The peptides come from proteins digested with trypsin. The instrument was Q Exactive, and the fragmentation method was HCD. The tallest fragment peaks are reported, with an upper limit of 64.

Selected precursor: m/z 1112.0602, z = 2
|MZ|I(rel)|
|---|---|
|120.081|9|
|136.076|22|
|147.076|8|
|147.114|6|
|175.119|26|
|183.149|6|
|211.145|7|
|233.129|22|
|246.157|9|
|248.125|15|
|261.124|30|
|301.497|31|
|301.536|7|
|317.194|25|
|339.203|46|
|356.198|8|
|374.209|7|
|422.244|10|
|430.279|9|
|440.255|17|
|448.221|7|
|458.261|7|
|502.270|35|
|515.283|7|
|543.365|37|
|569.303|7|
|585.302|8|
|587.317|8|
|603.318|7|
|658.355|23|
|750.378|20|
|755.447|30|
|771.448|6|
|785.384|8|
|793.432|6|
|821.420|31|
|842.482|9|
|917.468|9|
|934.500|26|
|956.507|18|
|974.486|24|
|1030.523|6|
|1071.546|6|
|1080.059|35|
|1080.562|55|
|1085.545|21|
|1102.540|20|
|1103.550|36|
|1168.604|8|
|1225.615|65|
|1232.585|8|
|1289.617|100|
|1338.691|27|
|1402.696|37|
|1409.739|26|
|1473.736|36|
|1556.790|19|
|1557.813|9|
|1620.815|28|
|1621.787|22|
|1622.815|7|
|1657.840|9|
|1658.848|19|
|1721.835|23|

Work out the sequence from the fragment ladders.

Precursor record: m/z 1112.0602 | charge 2+ | neutral mass 2222.106 Da.

With water plus a proton (19.018) as the starting point, the y ladder from the C-terminus reads:
y1 175.119: +156.101 = R
y2 246.157: +71.038 = A
y3 317.194: +71.037 = A
y4 430.279: +113.085 = L/I
y5 543.365: +113.086 = L/I
y7 755.447: +212.082 = maybe D + P; order not shown
y8 842.482: +87.035 = S
y9 956.507: +114.025 = N
y10 1085.545: +129.038 = E
y11 1232.585: +147.040 = M(+15.99)
y12 1289.617: +57.032 = G
y13 1402.696: +113.079 = L/I
y14 1473.736: +71.040 = A
y15 1620.815: +147.079 = F
Last y ion to MH+: 602.30 = a gap, left open

b ions, from the N-terminus, starting at a proton (1.007):
b2 261.124: +260.117 = maybe L/I + M(+15.99), or P + Y; order not shown
b3 374.209: +113.085 = L/I
b4 502.270: +128.061 = Q
b5 603.318: +101.048 = T
b6 750.378: +147.060 = F
b7 821.420: +71.042 = A
b8 934.500: +113.080 = L/I

Sequence with mass gaps: [gap 260.117]LQTFALGM[Oxidation]ENS[gap 212.082]LLAAR. Each L may be isoleucine.

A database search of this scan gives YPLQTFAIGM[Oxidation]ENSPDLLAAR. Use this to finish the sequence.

260.117 = YP (calculated 260.116)
212.082 = PD (calculated 212.080)
Calculated mass 2222.104 Da; observed 2222.106 Da.

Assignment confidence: confident
Marked peaks: F immonium 120.081 | Y immonium 136.076 | y1 175.119 | internal PL-CO 183.149 | internal PL 211.145 | a2 233.129 | y2 246.157 | b2 261.124 | y3 317.194 | internal PLQ 339.203 | b3-H2O 356.198 | b3 374.209 | y4 430.279 | internal QTFA 448.221 | b4 502.270 | y5 543.365 | b5-H2O 585.302 | internal PLQTF 587.317 | b5 603.318 | internal PLQTFA 658.355 | b6 750.378 | y7 755.447 | b7 821.420 | y8 842.482 | b8-NH3 917.468 | b8 934.500 | y9 956.507 | b9-NH3 974.486 | y19++ 1030.523 | parent-CH4SO++ 1080.059 | parent-CH4SO++ 13C 1080.562 | y10 1085.545 | parent-NH3++ 1103.550 | y11-CH4SO 1168.604 | y12-CH4SO 1225.615 | y11 1232.585 | y12 1289.617 | y13 1402.696 | y14-CH4SO 1409.739 | y14 1473.736 | y15 1620.815 | y16 1721.835